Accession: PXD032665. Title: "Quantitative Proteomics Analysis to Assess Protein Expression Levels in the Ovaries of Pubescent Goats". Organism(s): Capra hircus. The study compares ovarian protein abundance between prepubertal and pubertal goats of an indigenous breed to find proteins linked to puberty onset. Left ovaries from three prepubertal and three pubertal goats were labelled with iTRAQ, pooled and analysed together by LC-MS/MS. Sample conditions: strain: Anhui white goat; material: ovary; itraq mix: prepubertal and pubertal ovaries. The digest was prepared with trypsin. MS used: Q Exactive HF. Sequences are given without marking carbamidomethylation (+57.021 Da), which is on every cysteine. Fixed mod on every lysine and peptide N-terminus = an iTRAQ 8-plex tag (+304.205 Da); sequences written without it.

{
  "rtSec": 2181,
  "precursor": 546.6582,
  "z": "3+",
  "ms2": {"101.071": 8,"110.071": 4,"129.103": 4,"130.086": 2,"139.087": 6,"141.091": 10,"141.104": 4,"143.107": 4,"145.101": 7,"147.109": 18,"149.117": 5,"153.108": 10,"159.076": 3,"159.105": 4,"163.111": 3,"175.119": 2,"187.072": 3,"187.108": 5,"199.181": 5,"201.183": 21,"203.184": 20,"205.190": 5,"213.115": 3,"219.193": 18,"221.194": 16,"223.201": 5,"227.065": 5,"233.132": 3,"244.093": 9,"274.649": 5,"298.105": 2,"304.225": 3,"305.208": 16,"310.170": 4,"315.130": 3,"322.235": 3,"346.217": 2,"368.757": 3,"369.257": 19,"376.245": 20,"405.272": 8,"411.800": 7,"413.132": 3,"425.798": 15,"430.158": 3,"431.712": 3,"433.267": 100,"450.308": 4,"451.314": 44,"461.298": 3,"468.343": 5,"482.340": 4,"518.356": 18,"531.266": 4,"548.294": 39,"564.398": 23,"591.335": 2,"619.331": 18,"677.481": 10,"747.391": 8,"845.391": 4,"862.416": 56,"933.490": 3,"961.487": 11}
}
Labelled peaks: b1+ 433.267, b5+ 862.416, y1+ 451.314, b2+ 548.294, y2+ 564.398, b3+ 619.331, cleaved tag 305.208, b6+ 961.487, y3+ 677.481, QD internal 244.093, imm(Q) 101.071, a1+ 405.272, b4+ 747.391, b2-NH3+ 531.266, b5-NH3+ 845.391, a6+ 933.490, N(deam)A internal 187.072, N(deam)AQ internal 315.130, N(deam)A-CO internal 159.076, a3+ 591.335
First choice: QN(deam)AQDVLLK (confidence 99%)
Modifications: deamidation on N2 | Elemental formula: C58[13C]14H124N18[15N]2O22 | Mass error: -5.0 ppm | Bonds covered: 8 of 8 | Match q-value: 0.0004